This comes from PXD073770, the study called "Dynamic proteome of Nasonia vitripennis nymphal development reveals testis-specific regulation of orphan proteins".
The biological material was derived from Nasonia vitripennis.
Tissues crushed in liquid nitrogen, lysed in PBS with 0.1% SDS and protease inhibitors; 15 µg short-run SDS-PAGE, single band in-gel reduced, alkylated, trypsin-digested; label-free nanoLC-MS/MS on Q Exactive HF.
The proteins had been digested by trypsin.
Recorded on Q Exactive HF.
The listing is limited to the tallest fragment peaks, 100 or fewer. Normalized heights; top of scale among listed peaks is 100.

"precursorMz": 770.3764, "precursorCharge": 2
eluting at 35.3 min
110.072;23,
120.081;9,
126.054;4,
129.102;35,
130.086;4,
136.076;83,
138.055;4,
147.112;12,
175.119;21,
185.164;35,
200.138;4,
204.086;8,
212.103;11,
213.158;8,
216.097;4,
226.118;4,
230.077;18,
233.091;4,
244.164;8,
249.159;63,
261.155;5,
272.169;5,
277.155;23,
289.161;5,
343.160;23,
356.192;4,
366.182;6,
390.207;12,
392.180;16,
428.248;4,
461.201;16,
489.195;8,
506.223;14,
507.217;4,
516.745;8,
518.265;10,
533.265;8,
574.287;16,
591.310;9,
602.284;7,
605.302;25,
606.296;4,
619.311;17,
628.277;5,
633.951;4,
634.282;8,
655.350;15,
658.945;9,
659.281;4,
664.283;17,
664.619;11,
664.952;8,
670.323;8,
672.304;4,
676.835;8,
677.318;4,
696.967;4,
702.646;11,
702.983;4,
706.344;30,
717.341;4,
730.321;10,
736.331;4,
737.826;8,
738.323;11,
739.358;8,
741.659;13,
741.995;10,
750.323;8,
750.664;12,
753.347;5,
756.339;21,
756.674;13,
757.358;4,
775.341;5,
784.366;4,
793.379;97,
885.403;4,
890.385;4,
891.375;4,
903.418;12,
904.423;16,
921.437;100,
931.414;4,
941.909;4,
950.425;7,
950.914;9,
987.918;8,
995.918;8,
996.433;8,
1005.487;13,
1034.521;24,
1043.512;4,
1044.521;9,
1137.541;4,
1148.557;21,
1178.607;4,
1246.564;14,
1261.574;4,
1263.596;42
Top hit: YLDNLQSTSQTNR (0.99)
Modified residues: none
Monoisotopic mass: 1538.7325 Da
Precursor mass error: +3.7 ppm
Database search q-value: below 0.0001
From protein: Tubulin-specific chaperone D (A0A7M7Q0G9)
Neutral mass: 1538.738 Da
Residues whose order the peaks leave open: Y1-L2
Interpreted peaks:
| m/z | ion |
|---|---|
| 136.076 | imm(Y) |
| 175.119 | y1 |
| 216.097 | internal-QS |
| 230.077 | internal-DN |
| 249.159 | a2 |
| 277.155 | b2 |
| 289.161 | y2 |
| 343.160 | internal-LDN |
| 356.192 | internal-NLQ |
| 390.207 | y3 |
| 392.180 | b3 |
| 489.195 | b4-NH3 |
| 506.223 | b4 |
| 518.265 | y4 |
| 591.310 | a5 |
| 602.284 | b5-NH3 |
| 605.302 | y5 |
| 619.311 | b5 |
| 706.344 | y6 |
| 793.379 | y7 |
| 903.418 | y8-H2O |
| 904.423 | y8-NH3 |
| 921.437 | y8 |
| 1034.521 | y9 |
| 1148.557 | y10 |
| 1246.564 | y11-NH3 |
| 1263.596 | y11 |